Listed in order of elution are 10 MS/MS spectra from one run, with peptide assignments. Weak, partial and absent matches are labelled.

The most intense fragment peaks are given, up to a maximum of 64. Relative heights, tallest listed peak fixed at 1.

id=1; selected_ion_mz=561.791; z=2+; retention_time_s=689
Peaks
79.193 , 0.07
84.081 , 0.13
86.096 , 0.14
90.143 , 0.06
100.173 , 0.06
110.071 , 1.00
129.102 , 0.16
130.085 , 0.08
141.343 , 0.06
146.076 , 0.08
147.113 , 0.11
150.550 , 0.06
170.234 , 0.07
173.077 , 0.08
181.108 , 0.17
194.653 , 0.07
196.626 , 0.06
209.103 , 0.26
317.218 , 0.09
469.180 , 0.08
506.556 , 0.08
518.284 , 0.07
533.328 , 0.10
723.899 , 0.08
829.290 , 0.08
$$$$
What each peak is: 147.113 y1, 317.218 y3, 209.103 b2, 469.180 b4, 129.102 y1-H2O, 130.085 y1-NH3, 181.108 a2, 84.081 imm(K-NH3), 86.096 imm(L/I), 110.071 imm(H)
Match: HAEMVHTGLK (0.65)
Neutral mass: 1121.567 Da

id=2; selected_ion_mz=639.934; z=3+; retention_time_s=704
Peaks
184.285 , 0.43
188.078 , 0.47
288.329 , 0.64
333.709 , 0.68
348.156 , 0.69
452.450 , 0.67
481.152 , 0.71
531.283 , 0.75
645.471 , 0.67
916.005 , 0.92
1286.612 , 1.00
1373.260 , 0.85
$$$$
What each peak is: no ion series assigned
Match: no reliable match
Neutral mass: 1916.780 Da

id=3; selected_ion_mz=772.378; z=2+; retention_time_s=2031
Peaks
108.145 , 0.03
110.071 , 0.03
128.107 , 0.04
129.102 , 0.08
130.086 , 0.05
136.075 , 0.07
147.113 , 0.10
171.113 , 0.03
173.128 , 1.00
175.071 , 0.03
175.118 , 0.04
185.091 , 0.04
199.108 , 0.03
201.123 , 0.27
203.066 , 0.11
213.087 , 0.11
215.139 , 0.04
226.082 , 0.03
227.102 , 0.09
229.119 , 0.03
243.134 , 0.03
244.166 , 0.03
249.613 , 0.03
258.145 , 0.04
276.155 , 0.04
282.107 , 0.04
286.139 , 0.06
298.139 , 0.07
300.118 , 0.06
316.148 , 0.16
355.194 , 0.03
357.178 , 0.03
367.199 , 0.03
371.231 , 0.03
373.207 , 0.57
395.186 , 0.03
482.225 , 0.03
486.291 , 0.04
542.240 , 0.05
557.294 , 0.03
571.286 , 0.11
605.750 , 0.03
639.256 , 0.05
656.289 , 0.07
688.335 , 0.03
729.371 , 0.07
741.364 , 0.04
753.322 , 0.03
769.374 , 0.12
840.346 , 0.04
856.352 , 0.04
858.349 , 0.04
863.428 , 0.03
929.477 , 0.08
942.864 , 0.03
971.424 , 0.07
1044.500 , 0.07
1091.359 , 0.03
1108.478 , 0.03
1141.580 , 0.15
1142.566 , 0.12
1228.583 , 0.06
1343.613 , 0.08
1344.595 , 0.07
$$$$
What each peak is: 147.113 y1, 1141.580 y10, 571.286 y10(2+), 1228.583 y11, 1343.613 y12, 201.123 b2, 316.148 b3, 129.102 y1-H2O, 130.086 y1-NH3, 298.139 b3-H2O, 173.128 a2
Match: LSDSETLSFKDSSK (0.35)
Neutral mass: 1542.741 Da

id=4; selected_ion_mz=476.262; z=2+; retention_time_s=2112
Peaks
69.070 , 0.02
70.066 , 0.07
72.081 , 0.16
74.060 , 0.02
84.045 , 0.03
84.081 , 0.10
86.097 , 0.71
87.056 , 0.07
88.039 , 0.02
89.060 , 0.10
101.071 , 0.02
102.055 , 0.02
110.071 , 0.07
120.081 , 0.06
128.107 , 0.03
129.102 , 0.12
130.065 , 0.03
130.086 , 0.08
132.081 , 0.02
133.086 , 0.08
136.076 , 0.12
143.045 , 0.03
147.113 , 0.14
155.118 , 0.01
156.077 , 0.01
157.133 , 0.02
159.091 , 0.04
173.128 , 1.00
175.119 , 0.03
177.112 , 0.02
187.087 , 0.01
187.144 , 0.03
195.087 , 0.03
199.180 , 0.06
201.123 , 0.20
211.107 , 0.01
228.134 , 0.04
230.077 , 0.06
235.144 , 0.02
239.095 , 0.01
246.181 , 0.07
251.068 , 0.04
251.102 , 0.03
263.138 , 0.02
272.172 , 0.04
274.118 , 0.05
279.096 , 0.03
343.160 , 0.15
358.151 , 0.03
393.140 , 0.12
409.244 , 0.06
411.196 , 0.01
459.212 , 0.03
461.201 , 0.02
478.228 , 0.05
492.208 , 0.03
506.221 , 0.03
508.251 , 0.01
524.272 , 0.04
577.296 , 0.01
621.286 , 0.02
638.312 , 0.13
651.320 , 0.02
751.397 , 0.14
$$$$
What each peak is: no ion series assigned
Match: unidentified
Neutral mass: 950.509 Da

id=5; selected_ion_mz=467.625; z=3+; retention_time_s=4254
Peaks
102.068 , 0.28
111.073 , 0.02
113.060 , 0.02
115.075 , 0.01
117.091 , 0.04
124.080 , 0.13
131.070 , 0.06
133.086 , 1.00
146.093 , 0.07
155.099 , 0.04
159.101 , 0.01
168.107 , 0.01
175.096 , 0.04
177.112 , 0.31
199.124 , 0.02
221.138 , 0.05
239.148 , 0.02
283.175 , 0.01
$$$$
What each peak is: no ion series assigned
Match: no confident match
Neutral mass: 1399.853 Da

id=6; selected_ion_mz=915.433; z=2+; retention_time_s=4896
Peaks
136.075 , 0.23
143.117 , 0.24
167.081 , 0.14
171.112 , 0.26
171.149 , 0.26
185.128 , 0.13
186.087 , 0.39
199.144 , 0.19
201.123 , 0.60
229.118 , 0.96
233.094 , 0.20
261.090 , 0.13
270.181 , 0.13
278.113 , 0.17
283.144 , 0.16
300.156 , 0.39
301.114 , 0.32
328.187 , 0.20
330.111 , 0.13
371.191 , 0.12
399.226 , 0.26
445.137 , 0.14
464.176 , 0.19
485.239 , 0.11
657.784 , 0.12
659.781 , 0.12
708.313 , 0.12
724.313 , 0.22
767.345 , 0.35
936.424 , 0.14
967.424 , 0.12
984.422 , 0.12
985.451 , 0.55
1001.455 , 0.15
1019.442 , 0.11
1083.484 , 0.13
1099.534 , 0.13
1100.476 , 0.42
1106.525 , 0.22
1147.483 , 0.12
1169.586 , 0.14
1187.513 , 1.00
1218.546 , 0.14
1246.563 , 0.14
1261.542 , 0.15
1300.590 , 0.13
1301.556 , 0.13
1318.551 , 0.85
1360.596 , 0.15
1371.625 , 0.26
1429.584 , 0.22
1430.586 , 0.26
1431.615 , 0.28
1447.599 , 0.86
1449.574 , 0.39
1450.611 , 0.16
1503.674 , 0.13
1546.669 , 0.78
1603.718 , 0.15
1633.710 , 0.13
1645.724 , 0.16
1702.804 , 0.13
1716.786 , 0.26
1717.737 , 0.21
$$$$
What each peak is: no ion series assigned
Match: not identified
Neutral mass: 1828.851 Da

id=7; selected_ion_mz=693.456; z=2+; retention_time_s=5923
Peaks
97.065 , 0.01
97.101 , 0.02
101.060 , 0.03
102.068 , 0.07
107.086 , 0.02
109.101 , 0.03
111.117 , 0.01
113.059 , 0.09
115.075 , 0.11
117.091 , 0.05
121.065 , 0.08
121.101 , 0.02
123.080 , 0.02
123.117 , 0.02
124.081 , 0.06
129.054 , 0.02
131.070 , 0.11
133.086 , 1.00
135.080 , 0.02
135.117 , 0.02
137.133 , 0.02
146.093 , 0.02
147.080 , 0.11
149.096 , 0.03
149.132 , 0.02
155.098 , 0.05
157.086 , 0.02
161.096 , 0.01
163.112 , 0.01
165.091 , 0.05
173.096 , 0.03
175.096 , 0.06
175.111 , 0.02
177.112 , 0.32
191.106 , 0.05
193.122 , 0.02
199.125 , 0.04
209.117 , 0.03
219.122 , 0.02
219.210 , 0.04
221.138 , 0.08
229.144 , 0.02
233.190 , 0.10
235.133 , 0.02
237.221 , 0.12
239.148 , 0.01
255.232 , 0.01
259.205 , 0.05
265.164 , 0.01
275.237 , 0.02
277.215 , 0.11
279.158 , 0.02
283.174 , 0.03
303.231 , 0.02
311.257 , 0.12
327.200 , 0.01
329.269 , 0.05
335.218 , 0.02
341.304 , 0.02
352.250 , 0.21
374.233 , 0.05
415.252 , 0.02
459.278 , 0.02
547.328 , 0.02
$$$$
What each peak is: no ion series assigned
Match: none found
Neutral mass: 1384.897 Da

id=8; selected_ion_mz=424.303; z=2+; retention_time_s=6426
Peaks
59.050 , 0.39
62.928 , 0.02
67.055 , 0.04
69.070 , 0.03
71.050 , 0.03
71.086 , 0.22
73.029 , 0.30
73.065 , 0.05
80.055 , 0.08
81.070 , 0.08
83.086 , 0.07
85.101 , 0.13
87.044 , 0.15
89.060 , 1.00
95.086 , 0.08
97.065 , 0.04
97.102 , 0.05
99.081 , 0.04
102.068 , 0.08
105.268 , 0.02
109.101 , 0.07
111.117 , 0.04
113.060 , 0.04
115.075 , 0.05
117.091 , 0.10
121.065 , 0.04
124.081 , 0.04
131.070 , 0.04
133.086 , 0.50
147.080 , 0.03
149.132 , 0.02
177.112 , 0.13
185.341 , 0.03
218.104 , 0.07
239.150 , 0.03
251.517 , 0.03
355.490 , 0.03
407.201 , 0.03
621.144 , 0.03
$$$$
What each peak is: no ion series assigned
Match: unassigned
Neutral mass: 846.591 Da

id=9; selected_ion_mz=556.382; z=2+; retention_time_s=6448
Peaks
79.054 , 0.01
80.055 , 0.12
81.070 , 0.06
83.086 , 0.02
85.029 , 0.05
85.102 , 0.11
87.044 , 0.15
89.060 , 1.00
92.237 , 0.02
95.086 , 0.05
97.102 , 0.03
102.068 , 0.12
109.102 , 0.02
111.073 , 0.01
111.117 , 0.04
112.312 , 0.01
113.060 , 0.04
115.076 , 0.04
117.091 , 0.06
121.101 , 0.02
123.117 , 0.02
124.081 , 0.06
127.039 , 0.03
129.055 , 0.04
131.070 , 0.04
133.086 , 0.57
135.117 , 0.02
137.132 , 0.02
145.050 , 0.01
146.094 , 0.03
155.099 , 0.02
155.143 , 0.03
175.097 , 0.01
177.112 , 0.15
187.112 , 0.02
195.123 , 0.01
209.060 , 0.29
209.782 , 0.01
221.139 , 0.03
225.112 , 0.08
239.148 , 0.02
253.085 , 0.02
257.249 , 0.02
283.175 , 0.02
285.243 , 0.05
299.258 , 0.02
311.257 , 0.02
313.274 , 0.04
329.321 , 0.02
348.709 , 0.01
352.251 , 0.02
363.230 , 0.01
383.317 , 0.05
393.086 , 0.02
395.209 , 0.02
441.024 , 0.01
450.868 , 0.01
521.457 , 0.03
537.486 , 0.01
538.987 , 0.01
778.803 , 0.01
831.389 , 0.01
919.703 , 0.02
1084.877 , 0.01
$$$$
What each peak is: no ion series assigned
Match: none found
Neutral mass: 1110.749 Da

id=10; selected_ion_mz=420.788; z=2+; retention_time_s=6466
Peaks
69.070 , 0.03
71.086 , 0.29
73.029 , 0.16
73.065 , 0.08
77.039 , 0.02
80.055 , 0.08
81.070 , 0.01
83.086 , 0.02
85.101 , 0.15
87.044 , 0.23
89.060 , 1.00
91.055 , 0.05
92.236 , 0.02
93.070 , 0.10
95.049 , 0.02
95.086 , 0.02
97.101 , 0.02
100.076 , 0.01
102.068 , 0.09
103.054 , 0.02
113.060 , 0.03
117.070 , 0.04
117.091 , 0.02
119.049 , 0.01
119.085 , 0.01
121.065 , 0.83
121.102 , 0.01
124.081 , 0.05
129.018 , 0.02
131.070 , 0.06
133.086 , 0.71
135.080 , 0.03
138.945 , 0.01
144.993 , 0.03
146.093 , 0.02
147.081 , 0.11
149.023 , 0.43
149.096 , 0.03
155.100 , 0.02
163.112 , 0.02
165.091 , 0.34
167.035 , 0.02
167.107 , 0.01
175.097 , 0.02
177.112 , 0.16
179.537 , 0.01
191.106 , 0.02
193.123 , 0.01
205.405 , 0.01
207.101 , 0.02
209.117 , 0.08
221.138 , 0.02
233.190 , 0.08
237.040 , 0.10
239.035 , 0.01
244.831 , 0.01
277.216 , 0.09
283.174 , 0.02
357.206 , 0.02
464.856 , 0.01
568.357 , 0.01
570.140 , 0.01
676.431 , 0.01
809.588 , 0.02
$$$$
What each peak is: no ion series assigned
Match: unknown
Neutral mass: 839.561 Da

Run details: Source species: Canis lupus familiaris. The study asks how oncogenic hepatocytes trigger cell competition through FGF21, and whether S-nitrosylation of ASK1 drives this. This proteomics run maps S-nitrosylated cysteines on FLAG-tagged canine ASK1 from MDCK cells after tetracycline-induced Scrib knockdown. The sample: strain: MDCK; material: cells; genotype: FLAG-tagged ASK1 stable expression with tetracycline-inducible Scrib shRNA; extract: biotin switch, anti-FLAG immunoprecipitation of ASK1, trypsin digest. The protease used was trypsin. Instrument used: Q Exactive.